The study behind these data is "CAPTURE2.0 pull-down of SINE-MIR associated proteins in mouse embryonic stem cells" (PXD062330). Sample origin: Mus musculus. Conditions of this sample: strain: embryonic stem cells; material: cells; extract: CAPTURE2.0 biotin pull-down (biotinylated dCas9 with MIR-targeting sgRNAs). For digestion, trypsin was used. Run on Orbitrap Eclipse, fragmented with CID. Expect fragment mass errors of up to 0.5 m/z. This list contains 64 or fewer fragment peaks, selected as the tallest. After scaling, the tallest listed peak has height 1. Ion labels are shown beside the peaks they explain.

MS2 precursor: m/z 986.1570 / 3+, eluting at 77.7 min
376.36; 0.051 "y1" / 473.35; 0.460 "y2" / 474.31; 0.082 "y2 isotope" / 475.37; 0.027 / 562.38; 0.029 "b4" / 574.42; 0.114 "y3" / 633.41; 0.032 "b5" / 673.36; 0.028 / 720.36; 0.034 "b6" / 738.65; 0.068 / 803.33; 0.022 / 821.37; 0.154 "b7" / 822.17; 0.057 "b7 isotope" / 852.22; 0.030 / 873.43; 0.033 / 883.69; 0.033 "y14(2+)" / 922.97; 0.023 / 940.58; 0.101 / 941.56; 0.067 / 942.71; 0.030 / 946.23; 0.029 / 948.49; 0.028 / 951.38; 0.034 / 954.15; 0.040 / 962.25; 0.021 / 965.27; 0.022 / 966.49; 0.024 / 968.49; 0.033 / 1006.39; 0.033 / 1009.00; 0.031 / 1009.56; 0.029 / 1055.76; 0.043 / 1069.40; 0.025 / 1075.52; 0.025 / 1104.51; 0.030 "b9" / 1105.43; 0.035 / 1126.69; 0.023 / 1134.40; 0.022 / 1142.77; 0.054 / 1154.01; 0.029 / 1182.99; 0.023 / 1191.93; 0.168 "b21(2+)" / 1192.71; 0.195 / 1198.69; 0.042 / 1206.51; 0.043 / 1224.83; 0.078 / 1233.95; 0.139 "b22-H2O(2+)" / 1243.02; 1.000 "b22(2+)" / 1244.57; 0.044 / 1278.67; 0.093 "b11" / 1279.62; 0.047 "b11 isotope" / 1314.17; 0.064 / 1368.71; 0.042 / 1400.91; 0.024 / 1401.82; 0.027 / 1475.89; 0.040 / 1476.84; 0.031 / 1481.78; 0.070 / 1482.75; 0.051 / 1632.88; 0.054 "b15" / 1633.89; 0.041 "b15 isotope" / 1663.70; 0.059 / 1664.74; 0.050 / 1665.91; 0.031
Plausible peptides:
- [TMT6plex]-ASSSASTPWSSPASVDFMEEVTPK[TMT6plex]: 0.99
Mods: a TMT 6/10/11-plex tag on the N-terminus and a TMT 6/10/11-plex tag on K24; Elemental formula: C124[13C]8H204N28[15N]2O44S; Precursor error: -2.9 ppm; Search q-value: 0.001; Residues the ladder does not order: A1-S4, P8-W9, P12-V15, D16-V21